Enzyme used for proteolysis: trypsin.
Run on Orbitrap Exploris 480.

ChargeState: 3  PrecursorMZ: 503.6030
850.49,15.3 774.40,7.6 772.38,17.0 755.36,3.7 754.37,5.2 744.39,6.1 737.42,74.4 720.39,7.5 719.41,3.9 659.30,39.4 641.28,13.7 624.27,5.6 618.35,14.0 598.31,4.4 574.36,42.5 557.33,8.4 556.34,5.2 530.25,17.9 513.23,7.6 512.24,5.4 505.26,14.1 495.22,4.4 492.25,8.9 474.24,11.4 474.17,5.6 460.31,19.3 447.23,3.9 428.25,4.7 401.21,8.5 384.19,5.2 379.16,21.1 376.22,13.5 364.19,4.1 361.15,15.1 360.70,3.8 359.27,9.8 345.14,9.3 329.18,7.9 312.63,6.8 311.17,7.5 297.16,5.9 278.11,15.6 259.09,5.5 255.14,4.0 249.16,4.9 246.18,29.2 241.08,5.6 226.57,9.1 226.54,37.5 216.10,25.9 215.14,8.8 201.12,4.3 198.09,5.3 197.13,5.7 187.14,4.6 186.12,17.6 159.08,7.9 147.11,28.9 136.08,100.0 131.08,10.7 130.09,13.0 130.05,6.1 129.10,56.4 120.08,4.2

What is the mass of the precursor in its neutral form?
Mass (neutral) 1507.787 Da, computed as (m/z − 1.00728) × 3.

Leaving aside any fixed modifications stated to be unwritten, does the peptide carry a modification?
No modifications to list.

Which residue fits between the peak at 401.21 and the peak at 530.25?
Between the peaks lies a gap of 129.04, matching glutamate (E), for which the residue mass is 129.04.

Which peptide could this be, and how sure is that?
{"GKSQEEIYNTIVK": "99%"}

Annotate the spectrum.
147.11 = y1, 246.18 = y2, 359.27 = y3, 460.31 = y4, 574.36 = y5, 737.42 = y6, 850.49 = y7, 186.12 = b2, 401.21 = b4, 530.25 = b5, 659.30 = b6, 772.38 = b7, 129.10 = y1-H2O, 130.09 = y1-NH3, 556.34 = y5-H2O, 557.33 = y5-NH3, 719.41 = y6-H2O, 720.39 = y6-NH3, 360.70 = y6-NH3^2+, 255.14 = b3-H2O, 384.19 = b4-NH3, 512.24 = b5-H2O, 513.23 = b5-NH3, 641.28 = b6-H2O, 754.37 = b7-H2O, 755.36 = b7-NH3, 744.39 = a7, 187.14 = int(TI-CO), 197.13 = int(TI-H2O), 198.09 = int(SQ-H2O), 215.14 = int(TI), 216.10 = int(SQ), 241.08 = int(EE-H2O), 259.09 = int(EE), 278.11 = int(YN), 311.17 = int(NTI-H2O), 329.18 = int(NTI), 345.14 = int(SQE), 361.15 = int(YNT-H2O), 379.16 = int(YNT), 428.25 = int(NTIV), 492.25 = int(IYNT), 136.08 = imm. Y
Apparently also in the isolation window: SATKVTADIIEAGTK, charge 3, m/z 502.28; its peaks: 159.08 = b2, 376.22 = y4, 505.26 = y5, 618.35 = y6, 774.40 = b8